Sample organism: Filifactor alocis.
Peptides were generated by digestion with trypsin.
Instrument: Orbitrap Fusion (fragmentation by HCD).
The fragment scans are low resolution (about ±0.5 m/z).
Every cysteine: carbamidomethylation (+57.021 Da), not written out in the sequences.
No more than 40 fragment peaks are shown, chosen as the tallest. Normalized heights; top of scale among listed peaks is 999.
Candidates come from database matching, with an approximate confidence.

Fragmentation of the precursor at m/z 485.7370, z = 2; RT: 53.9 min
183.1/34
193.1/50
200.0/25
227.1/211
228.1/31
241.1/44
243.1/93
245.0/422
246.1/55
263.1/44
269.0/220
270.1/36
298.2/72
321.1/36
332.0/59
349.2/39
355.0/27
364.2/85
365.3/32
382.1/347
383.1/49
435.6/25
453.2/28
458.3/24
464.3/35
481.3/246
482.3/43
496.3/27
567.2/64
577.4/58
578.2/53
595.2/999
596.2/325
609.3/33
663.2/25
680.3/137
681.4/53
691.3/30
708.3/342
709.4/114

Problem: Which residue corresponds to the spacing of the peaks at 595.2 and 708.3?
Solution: For a gap of 113.1, the match is leucine or isoleucine (L/I), with residue mass 113.1.

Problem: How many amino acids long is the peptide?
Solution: Its length is 8 residues.

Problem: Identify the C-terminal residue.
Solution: Residue: aspartate (D).

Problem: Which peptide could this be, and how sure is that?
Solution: HMIVNIED
Estimated confidence: very strong, 99%

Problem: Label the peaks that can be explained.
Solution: 245.0 = y2-H2O, 263.1 = y2, 269.0 = b2, 364.2 = b3-H2O, 382.1 = b3, 383.1 = b3 13C, 453.2 = a4, 481.3 = b4, 482.3 = b4 13C, 567.2 = a5, 595.2 = b5, 596.2 = b5 13C, 680.3 = a6, 691.3 = b6-NH3, 708.3 = b6, 709.4 = b6 13C

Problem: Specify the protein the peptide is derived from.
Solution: Small ribosomal subunit protein bS6 (rpsF, D6GT01), residues 88 to 95.

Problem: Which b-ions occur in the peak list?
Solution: b2, b3, b4, b5 and b6.

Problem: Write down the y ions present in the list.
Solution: y2.

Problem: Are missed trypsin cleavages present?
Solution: Zero.